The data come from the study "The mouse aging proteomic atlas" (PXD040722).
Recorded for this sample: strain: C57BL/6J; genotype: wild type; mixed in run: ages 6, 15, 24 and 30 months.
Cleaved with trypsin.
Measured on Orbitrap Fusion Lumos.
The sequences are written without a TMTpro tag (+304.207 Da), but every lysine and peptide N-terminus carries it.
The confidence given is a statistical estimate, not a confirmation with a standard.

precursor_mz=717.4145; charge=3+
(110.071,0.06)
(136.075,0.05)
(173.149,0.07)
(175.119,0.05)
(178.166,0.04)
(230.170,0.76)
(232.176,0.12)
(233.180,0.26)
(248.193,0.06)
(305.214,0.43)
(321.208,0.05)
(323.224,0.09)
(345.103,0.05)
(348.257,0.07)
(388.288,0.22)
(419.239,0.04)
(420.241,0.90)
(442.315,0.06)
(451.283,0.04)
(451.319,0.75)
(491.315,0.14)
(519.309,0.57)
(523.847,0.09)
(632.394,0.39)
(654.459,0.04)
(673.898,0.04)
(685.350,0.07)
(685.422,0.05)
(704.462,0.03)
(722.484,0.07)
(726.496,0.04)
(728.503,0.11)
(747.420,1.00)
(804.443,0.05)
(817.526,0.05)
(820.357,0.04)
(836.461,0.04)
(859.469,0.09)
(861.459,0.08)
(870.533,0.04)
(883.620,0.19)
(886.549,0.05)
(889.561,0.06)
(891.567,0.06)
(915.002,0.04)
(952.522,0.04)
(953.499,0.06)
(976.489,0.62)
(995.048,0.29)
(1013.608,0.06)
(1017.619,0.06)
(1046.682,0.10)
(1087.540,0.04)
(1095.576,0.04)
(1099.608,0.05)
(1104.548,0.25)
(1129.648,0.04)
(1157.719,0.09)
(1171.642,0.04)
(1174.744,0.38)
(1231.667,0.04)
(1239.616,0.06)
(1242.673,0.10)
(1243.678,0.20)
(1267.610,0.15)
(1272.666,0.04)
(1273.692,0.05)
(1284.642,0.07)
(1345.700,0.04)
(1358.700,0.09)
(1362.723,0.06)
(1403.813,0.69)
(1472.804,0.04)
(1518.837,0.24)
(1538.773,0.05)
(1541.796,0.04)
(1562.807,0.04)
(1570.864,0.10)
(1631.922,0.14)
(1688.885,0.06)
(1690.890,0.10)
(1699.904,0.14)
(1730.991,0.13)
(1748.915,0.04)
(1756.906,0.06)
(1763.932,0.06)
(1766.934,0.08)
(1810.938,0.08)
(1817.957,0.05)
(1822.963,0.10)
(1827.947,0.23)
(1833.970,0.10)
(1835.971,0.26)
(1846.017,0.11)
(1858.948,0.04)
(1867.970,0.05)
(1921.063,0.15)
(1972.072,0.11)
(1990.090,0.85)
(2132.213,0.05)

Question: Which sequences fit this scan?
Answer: DVIDGGDQYKK (99%)

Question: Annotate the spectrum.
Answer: 136.075 = immonium Y; 305.214 = whole tag; 345.103 = internal-DGGD; 420.241 = b1; 442.315 = y2++; 451.319 = y1; 491.315 = a2; 519.309 = b2; 523.847 = y3++; 632.394 = b3; 673.898 = y6++; 747.420 = b4; 804.443 = b5; 861.459 = b6; 883.620 = y2; 976.489 = b7; 1046.682 = y3; 1104.548 = b8; 1157.719 = y4-NH3; 1174.744 = y4; 1239.616 = a9; 1267.610 = b9; 1403.813 = y7; 1518.837 = y8; 1631.922 = y9; 1699.904 = b10; 1730.991 = y10